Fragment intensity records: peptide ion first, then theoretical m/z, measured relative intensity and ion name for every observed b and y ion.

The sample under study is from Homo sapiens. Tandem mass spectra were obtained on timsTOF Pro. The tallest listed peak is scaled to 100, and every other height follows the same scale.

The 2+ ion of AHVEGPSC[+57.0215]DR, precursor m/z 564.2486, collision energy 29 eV
308.17 73 = b3,
494.24 69 = b5,
634.26 100 = y5,
691.28 95 = y6,
820.33 69 = y7,
919.39 68 = y8,
953.38 47 = b9

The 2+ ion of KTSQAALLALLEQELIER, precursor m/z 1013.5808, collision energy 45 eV
516.28 76 = b5,
587.31 100 = b6,
659.37 54 = y5,
700.40 79 = b7,
813.48 43 = b8,
884.52 58 = b9,
916.47 64 = y7,
997.60 48 = b10,
1029.56 49 = y8,
1142.64 63 = y9,
1213.68 46 = y10,
1326.76 65 = y11

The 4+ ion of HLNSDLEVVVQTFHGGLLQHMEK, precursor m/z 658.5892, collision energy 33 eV
251.15 37 = b2,
407.20 40 = y3,
452.23 38 = b4,
544.25 17 = y4,
567.25 86 = b5,
668.35 30 = b12++,
672.31 21 = y5,
680.34 45 = b6,
699.35 29 = y12++,
763.38 56 = y13++,
809.38 53 = b7,
812.92 100 = y14++,
862.45 47 = y15++,
908.45 19 = b8,
911.99 31 = y16++,
955.50 31 = y8,
1007.52 15 = b9,
1012.52 17 = y9,
1296.65 12 = y11,
1525.76 21 = y13

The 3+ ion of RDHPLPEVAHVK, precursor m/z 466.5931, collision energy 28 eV
246.18 14 = y2,
253.63 8 = b4++,
272.14 25 = b2,
310.17 12 = b5++,
383.24 11 = y3,
390.22 15 = y7++,
409.19 100 = b3,
423.22 12 = b7++,
454.28 17 = y4,
472.75 11 = b8++,
506.25 8 = b4,
508.27 10 = b9++,
553.35 17 = y5,
576.80 8 = b10++,
619.33 17 = b5,
621.34 12 = y11++,
682.39 47 = y6,
779.44 39 = y7,
845.43 7 = b7,
892.53 9 = y8,
944.49 14 = b8,
989.58 7 = y9,
1015.53 9 = b9